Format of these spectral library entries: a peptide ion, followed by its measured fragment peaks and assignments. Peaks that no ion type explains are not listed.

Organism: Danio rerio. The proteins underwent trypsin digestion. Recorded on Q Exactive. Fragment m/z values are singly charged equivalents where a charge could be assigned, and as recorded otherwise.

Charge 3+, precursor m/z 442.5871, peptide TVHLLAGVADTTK
692.409 39 = b7+
691.360 18 = y7+
635.390 7 = b6+
634.338 7 = y6+
564.350 17 = b5+
535.272 100 = y5+
517.259 7 = y5-H2O+
464.235 40 = y4+
451.266 45 = b4+
446.222 8 = y4-H2O+
423.268 11 = a4+
349.209 41 = y3+
338.182 63 = b3+
320.172 7 = b3-H2O+
288.118 7 = internal ADT
248.161 33 = y2+
230.150 8 = y2-H2O+
173.128 15 = a2+
147.113 37 = y1+
130.086 18 = y1-NH3+
129.102 76 = y1-H2O+
110.072 45 = H immonium
Conf.: firm, 99%

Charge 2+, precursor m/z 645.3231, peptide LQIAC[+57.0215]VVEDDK
1159.527 4 = y10-NH3+
1158.538 11 = y10-H2O+
1048.495 58 = y9+
935.409 53 = y8+
864.372 22 = y7+
704.345 15 = y6+
605.277 20 = y5+
506.208 19 = y4+
488.197 5 = y4-H2O+
444.226 5 = internal IAC[+57.0215]V
409.244 4 = b4-NH3+
377.165 10 = y3+
359.176 5 = internal C[+57.0215]VV
355.233 7 = b3+
345.158 11 = internal IAC[+57.0215]
331.141 9 = internal AC[+57.0215]V
262.139 14 = y2+
260.106 6 = internal C[+57.0215]V
242.150 100 = b2+
232.074 6 = internal AC[+57.0215]
229.118 4 = internal VE
225.123 25 = b2-NH3+
214.155 10 = a2+
201.123 6 = internal VE-CO
185.128 5 = internal IA
157.133 6 = internal IA-CO
147.113 30 = y1+
130.086 13 = y1-NH3+
129.102 24 = y1-H2O+
102.055 16 = E immonium
101.071 7 = Q immonium
Conf.: firm, 99%

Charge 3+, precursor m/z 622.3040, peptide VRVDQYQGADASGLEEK
1087.489 5 = y11-NH3+
1086.503 6 = y11-H2O+
976.458 46 = y10+
946.475 28 = b8+
889.454 8 = b7+
848.398 30 = y8+
761.395 38 = b6+
733.397 21 = a6+
662.336 27 = y6+
598.330 80 = b5+
575.303 14 = y5+
518.287 5 = y4+
470.273 27 = b4+
405.198 7 = y3+
387.187 12 = y3-H2O+
299.669 7 = b5++
292.129 6 = internal QY
276.155 12 = y2+
258.145 8 = y2-H2O+
256.177 5 = b2+
244.093 8 = internal DQ
239.150 6 = b2-NH3+
187.071 7 = internal AD
186.087 4 = internal QG
171.113 9 = internal GL
159.076 7 = internal AS
147.113 15 = y1+
143.118 13 = internal GL-CO
136.076 100 = Y immonium
130.086 7 = y1-NH3+
129.102 15 = y1-H2O+
129.066 11 = internal GA
102.055 4 = E immonium
101.071 32 = Q immonium
Conf.: firm, 99%